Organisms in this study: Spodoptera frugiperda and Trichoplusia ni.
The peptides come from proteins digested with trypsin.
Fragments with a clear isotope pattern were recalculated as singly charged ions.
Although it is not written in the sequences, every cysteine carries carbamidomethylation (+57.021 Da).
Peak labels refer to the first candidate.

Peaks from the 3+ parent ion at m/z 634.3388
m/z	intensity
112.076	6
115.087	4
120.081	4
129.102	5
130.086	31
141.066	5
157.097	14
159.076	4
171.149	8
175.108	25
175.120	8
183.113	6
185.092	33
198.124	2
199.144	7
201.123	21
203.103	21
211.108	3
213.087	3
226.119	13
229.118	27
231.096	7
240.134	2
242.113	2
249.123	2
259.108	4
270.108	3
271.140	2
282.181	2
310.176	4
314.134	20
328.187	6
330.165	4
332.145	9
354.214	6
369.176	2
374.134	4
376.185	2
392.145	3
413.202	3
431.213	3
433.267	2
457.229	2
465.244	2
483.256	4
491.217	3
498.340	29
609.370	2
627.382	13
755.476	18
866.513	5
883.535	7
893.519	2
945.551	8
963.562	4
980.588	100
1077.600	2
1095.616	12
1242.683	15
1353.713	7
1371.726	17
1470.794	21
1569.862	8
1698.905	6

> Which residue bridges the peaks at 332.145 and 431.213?
The difference is 99.068, which corresponds to valine (V), residue mass 99.068.

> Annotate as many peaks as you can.
175.120,y1 +R
498.340,y4 +PLL
627.382,y5 +E
755.476,y6 +K
883.535,y7 +Q
980.588,y8 +P
1095.616,y9 +D
1242.683,y10 +F
1371.726,y11 +E
1470.794,y12 +V
1569.862,y13 +V
1698.905,y14 +E
203.103,b2 +TT
332.145,b3 +E
431.213,b4 +V
609.370,y5-H2O
866.513,y7-NH3
433.267,y7-H2O++
963.562,y8-NH3
1077.600,y9-H2O
1353.713,y11-H2O
185.092,b2-H2O
314.134,b3-H2O
413.202,b4-H2O
175.108,a2
171.149,int(VV-CO)
198.124,int(PQ-CO)
199.144,int(VV)
201.123,int(EV-CO)
211.108,int(EV-H2O)
213.087,int(DP)
226.119,int(PQ)
229.118,int(EV)
231.096,int(TE)
310.176,int(EVV-H2O)
328.187,int(EVV)
330.165,int(TEV)
354.214,int(PQK)
374.134,int(EFD-H2O)
376.185,int(VEF)
392.145,int(EFD)
457.229,int(EVVE)
483.256,int(PQKE)
491.217,int(VEFD)
120.081,imm. F

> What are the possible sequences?
TTEVVEFDPQKEPLLR [99%]

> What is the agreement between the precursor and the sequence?
Theoretical m/z = 634.3387, thus error = +0.2 ppm.